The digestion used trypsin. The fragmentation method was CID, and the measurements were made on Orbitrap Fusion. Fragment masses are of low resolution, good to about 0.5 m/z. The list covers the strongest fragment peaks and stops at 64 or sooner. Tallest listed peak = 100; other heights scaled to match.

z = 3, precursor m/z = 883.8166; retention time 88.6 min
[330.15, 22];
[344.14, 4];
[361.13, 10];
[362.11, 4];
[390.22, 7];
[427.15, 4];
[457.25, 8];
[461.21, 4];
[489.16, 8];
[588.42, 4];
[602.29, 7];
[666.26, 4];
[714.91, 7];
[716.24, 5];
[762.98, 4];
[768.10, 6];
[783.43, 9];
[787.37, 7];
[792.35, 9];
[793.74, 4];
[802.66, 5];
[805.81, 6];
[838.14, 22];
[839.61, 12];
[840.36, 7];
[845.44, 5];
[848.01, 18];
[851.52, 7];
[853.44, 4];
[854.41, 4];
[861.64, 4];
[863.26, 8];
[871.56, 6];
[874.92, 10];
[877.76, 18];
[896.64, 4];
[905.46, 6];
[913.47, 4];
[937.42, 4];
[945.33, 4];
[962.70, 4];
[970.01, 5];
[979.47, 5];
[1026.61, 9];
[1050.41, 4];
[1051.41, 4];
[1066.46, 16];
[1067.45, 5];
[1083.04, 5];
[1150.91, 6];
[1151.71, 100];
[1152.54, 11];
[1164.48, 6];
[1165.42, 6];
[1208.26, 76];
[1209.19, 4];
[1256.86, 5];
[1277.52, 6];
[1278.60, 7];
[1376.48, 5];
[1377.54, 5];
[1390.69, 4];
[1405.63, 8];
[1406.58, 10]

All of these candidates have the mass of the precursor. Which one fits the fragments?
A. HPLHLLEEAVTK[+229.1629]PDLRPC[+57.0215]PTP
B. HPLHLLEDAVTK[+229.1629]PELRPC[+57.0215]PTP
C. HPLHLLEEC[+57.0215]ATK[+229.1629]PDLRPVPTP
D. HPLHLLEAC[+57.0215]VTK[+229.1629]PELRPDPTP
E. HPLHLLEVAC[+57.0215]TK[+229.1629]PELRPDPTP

Option B: HPLHLLEDAVTK[+229.1629]PELRPC[+57.0215]PTP. Count of matched b and y ions: 10 for A, 12 for B, 10 for C, 9 for D and 9 for E.

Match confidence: secure
Fragment matches:
1151.71 y(18)²⁺
1208.26 y(19)²⁺
330.15 b(3)-H2O
838.14 y(20)³⁺
877.76 prec-H2O³⁺
848.01 y(13)²⁺
1066.46 y(9)
1406.58 y(10)-NH3
1026.61 y(16)²⁺ or b(9)
783.43 b(12)-H2O²⁺
792.35 b(12)²⁺
1067.45 y(9) 13C
970.01 y(15)²⁺
1083.04 y(17)²⁺
1256.86 y(20)²⁺
937.42 b(8)-H2O
762.98 y(11)²⁺